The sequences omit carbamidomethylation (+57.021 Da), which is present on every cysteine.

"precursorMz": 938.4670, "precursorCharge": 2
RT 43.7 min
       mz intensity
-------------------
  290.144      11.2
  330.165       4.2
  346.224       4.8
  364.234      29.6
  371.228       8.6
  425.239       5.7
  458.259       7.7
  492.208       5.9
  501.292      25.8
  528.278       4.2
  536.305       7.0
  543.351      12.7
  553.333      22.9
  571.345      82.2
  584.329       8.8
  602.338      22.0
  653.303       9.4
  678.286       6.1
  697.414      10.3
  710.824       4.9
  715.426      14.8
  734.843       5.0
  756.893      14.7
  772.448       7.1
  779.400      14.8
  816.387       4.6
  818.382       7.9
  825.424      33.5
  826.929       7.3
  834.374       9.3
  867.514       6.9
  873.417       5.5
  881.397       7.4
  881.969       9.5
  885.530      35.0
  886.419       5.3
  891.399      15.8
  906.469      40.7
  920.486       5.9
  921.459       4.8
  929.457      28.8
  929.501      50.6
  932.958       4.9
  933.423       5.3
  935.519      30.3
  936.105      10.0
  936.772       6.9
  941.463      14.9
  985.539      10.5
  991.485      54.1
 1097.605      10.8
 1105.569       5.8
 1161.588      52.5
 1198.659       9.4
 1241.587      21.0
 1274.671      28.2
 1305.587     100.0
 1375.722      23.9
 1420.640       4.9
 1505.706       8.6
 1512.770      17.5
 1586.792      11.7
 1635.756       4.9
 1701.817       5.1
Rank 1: KLESLPAM[+15.9949]VGGVWSDDR (0.99)
Modified residues: oxidation on M8
Chemical formula: C81H130N22O27S
Calculated monoisotopic mass: 1874.9196 Da
Share of listed intensity explained: 40%
Bonds covered: 9 of 16
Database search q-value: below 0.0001
Precursor neutral mass: 1874.919 Da
Residues the ladder does not order: K1-E3, P6-V9, G11-V12, S14-D15
Explained peaks: {"290.144": "y2", "330.165": "int LES", "371.228": "b3", "458.259": "b4", "492.208": "y4", "543.351": "a5", "553.333": "b5-18", "571.345": "b5", "653.303": "y12^2+", "678.286": "y5", "834.374": "y7", "891.399": "y8", "906.469": "prec-64^2+", "929.457": "prec-18^2+", "985.539": "b9", "1198.659": "b12", "1241.587": "y12-64", "1305.587": "y12", "1505.706": "y14", "1586.792": "b15", "1701.817": "b16"}
Apparently also in the isolation window: ILHHTIGLPDFSQELR/2 at m/z 938.50, with b3 364.234, b4 501.292, b5 602.338, b6 715.426, b7 772.448, y6 779.400, b8 885.530, y8 991.485, b10 1097.605, y10 1161.588, y11 1274.671, y12 1375.722

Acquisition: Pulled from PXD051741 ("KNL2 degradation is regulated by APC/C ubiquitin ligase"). Sample from Arabidopsis thaliana. Conditions of this sample: extract: IgG bead affinity purification, in-gel tryptic digest. Enzyme: trypsin. Spectra were acquired on maXis.